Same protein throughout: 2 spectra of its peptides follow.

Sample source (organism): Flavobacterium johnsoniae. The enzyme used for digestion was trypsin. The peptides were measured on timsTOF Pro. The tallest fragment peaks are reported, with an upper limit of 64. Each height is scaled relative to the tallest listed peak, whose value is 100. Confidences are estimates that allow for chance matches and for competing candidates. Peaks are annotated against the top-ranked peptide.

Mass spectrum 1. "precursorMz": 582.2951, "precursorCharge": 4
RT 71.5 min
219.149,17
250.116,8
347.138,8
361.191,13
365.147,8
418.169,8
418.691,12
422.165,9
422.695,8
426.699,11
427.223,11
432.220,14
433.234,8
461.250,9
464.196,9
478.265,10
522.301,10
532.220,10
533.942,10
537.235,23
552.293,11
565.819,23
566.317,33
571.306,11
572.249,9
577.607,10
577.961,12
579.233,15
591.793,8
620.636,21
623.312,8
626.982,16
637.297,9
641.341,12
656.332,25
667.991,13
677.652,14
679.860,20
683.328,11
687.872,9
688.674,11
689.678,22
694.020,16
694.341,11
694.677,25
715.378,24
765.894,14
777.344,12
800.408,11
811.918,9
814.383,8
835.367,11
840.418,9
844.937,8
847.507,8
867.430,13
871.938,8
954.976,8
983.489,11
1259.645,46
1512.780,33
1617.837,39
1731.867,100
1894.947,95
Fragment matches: 219.149 = a2, 361.191 = b3, 432.220 = b4, 522.301 = y4, 577.961 = y15+++, 679.860 = y11++, 694.020 = y18+++, 715.378 = y12++, 765.894 = y13++, 800.408 = y14-H2O++, 983.489 = y17++, 1259.645 = y10, 1512.780 = y13-H2O, 1617.837 = y14, 1731.867 = y15, 1894.947 = y16
Candidate sequences: {"FVNAYNSTAVEHRVESLFSR": 0.99}

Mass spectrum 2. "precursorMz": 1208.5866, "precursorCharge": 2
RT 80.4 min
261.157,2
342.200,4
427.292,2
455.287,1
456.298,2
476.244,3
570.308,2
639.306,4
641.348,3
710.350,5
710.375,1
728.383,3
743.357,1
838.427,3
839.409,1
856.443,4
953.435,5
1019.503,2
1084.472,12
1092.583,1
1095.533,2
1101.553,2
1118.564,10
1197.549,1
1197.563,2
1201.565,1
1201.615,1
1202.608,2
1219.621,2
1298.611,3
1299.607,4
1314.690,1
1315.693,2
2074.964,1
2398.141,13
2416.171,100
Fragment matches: 261.157 = y3, 342.200 = b3, 427.292 = a4, 455.287 = b4, 476.244 = y5, 570.308 = b5, 639.306 = y6, 641.348 = b6, 710.350 = y7, 710.375 = b7-H2O, 728.383 = b7, 838.427 = b8-H2O, 839.409 = b8-NH3, 856.443 = b8, 953.435 = y9, 1019.503 = b9, 1084.472 = y10, 1101.553 = b10-NH3, 1118.564 = b10, 1197.563 = y11, 1201.615 = b11-H2O, 1202.608 = b11-NH3, 1219.621 = b11, 1298.611 = y12, 1299.607 = y12 isotope, 1314.690 = b12-H2O, 1315.693 = b12-NH3, 2074.964 = y19, 2416.171 = precursor
Candidate sequences: {"IDLLDASQYVTIMNEAYTNGGK": 0.99}

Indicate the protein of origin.
TonB-linked outer membrane protein, SusC/RagA family (SAMN05444388_101374, A0A1M5GE35).

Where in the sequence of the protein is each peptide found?
IDLLDASQYVTIMNEAYTNGGK (252-273), FVNAYNSTAVEHRVESLFSR (576-595).

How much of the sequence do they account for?
Out of 1049 residues, 42; that is 4%.